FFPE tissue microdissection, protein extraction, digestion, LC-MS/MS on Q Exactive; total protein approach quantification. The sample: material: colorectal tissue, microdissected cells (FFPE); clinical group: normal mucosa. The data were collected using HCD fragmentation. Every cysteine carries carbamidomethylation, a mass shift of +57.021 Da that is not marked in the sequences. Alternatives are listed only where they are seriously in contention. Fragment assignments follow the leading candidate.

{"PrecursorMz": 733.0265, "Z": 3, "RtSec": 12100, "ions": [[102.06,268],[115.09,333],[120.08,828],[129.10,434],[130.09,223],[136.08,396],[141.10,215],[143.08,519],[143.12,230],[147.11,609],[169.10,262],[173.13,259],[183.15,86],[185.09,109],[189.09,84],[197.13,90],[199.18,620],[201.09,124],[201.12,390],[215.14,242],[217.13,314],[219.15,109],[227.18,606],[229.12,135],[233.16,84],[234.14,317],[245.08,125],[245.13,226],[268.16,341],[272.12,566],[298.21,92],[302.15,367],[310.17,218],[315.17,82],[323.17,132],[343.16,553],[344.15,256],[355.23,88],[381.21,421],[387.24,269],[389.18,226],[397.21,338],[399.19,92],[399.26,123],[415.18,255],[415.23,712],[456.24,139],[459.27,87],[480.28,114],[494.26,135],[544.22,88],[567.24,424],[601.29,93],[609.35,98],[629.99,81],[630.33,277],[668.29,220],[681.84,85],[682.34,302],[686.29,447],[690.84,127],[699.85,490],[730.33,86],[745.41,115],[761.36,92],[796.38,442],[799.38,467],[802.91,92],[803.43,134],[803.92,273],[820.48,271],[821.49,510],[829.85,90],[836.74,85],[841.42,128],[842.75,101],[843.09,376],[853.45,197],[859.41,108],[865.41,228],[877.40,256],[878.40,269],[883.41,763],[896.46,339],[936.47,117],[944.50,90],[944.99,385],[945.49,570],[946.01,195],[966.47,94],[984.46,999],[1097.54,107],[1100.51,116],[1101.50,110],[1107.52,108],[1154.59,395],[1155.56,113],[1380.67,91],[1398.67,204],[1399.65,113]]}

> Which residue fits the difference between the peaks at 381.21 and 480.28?
A difference of 99.07 is observed; it matches valine (V), residue mass 99.07.

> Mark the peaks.
147.11  y1
234.14  y2
381.21  y3
480.28  y4
682.34  y6
796.38  y7
883.41  y8
984.46  y9
1097.54  y10
1398.67  y13
699.85  y13^2+
143.08  b2
272.12  b3
343.16  b4
456.24  b5
686.29  b7
799.38  b8
1100.51  b11
129.10  y1-H2O
130.09  y1-NH3
865.41  y8-H2O
1380.67  y13-H2O
690.84  y13-H2O^2+
668.29  b7-H2O
115.09  a2
315.17  a4
302.15  int PFG
344.15  int IDD
415.18  int AIDD
102.06  imm. E
120.08  imm. F

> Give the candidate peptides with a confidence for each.
AAEAIDDIPFGITSNSDVFSK, very strong, 99%
Apparently also in the isolation window: ILATPPQEDAPSVDIANIRMPSLPSYK (4+), giving b2 227.18, b3 298.21, y2 310.17, y3 397.21, b4 399.26, y4 494.26